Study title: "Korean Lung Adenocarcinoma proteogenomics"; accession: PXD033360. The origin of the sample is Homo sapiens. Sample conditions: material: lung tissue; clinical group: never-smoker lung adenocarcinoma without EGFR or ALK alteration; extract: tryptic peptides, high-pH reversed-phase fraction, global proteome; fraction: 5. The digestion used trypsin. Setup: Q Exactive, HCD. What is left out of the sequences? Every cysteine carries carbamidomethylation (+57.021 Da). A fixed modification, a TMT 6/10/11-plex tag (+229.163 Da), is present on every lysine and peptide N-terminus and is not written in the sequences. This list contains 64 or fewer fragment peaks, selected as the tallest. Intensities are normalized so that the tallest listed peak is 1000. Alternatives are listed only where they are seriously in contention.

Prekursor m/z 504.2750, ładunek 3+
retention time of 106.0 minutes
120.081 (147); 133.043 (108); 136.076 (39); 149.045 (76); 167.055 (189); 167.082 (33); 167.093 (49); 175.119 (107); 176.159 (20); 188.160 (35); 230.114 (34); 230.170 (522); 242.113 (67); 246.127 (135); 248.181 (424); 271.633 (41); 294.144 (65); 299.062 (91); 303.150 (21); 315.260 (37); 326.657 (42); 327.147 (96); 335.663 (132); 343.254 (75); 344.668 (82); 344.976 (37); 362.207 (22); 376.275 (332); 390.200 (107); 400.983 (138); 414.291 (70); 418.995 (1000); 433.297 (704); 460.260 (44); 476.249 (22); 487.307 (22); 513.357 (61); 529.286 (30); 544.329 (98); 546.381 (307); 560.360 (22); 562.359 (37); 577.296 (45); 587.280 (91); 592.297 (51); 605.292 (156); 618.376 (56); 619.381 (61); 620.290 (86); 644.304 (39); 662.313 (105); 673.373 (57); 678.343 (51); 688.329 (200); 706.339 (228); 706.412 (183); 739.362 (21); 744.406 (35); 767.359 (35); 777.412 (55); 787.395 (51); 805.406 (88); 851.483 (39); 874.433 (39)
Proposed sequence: CNTTVCLGK, very high, 99%
PTMs: only the fixed ones
Theoretical neutral mass: 1509.8049 Da
Precursor error: -1.2 ppm
Explained intensity: 44%
Bonds covered: 7 of 8
Protein: N-terminal kinase-like protein (SCYL1, Q96KG9)
Organism: Homo sapiens
Observed mass: 1509.803 Da
Order not shown by the fragments: N2-T3
Matched peaks: 133.043 [immonium C(cam)] | 230.170 [whole tag] | 362.207 [a1] | 376.275 [y1] | 390.200 [b1] | 433.297 [y2] | 476.249 [a2] | 546.381 [y3] | 577.296 [a3] | 587.280 [b3-H2O] | 605.292 [b3] | 678.343 [a4] | 688.329 [b4-H2O] | 706.339 [b4] | 706.412 [y4] | 777.412 [a5] | 787.395 [b5-H2O] | 805.406 [b5]